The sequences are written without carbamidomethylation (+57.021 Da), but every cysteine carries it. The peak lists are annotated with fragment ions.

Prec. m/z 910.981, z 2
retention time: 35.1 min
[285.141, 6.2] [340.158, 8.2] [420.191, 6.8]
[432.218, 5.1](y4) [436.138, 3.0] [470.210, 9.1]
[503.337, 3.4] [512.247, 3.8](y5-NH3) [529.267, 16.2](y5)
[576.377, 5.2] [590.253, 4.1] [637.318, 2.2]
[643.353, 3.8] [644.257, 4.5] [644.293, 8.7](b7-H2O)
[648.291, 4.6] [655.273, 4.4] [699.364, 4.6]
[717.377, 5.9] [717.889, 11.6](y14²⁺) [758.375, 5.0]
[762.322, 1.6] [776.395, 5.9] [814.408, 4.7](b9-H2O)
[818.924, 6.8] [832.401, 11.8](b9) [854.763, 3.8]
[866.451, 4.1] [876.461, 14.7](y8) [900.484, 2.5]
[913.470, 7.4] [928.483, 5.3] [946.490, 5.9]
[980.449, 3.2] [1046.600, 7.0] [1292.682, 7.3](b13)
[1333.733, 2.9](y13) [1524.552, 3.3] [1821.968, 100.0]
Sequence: LDSATSSLGIPLHPGAER, high
PTMs: none
Elemental formula: C78H129N23O27
Monoisotopic mass: 1819.9428 Da
Bonds covered: 6 of 17
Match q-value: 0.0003
Protein match: 31 kDa immunogenic protein (bcsP31, P0A3T3)
Neutral mass: 1819.947 Da
Order not shown by the fragments: L1-A4, S6-G9, P11-H13, G15-R18

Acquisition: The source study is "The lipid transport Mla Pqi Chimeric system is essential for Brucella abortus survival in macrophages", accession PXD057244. Biological source: Brucella abortus. The study characterises Mpc, a lipid transport complex with homology to the Mla and Pqi systems, in Brucella abortus, looking at its roles in envelope stress tolerance, macrophage survival and outer membrane vesicle lipid composition. This proteomics dataset is a Strep-tag pull-down of MpcA from a strain carrying chromosomal MpcA-StrepTag, used to identify its interaction partners. Sample conditions: material: cell lysate; extract: Strep-tag affinity pull-down of MpcA (MagStrep XT beads). The digest was prepared with trypsin. Instrument = timsTOF Pro.